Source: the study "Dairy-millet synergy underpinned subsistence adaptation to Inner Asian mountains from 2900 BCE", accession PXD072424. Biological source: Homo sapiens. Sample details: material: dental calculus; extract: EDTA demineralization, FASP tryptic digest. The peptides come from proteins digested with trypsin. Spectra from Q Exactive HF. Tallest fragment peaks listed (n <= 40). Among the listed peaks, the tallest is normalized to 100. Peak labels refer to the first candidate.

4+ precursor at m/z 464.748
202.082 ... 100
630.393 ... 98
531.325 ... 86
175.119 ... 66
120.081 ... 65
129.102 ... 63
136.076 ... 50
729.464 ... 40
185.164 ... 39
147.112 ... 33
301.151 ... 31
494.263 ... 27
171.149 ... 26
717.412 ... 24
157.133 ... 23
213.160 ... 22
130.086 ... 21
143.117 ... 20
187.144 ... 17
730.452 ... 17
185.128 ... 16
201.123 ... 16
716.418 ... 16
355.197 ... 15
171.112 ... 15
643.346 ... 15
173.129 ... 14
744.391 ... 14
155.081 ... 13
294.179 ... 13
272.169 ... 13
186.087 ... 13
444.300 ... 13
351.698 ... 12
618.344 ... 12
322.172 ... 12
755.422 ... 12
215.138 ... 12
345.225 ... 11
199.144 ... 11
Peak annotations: no assignments
Potential peptides: unassigned